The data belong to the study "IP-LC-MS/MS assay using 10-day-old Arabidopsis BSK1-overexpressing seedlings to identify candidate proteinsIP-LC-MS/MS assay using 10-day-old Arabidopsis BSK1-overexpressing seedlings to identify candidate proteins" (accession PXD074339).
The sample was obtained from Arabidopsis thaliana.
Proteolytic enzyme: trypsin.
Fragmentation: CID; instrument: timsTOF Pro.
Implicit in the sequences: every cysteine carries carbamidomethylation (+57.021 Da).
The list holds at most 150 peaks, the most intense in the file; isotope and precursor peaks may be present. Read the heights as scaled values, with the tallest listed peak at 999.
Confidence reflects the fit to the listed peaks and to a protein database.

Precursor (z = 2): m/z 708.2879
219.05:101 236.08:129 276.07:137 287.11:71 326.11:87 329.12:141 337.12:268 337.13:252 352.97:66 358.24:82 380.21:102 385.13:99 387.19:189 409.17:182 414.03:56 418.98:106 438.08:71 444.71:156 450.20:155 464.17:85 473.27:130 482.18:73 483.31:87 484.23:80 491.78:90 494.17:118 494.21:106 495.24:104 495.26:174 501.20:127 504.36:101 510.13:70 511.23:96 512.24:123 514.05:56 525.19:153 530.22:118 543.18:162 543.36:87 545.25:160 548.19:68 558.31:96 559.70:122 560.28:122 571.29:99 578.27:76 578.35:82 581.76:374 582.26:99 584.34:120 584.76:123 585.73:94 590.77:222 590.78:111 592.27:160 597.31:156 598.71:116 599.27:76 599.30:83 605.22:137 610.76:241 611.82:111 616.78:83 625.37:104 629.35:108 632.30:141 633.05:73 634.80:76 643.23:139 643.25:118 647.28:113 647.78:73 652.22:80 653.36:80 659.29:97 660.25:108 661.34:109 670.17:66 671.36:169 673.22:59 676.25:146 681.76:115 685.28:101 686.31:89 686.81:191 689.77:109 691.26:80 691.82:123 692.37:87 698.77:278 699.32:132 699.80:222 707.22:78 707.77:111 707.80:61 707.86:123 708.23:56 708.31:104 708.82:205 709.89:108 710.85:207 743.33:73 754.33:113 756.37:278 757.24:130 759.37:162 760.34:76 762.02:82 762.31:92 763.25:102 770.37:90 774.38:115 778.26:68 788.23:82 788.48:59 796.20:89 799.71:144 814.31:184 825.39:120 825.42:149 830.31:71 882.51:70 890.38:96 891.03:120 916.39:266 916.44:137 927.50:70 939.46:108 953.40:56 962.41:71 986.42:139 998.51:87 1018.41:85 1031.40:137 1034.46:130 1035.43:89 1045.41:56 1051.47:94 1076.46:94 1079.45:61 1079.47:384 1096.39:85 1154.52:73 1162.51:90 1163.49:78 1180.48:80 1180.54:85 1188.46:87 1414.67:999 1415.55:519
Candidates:
1. GAVKGGNDGCYTCG - medium, 65%
Precursor neutral mass: 1414.561 Da
Fragment annotation:
- 337.12: y(3)
- 482.18: y(4)-H2O
- 590.77: b(12)^2+
- 756.37: b(9)
- 916.39: b(10)
- 1079.47: b(11)
- 1162.51: b(12)-H2O
- 1163.49: b(12)-NH3
- 1188.46: y(11)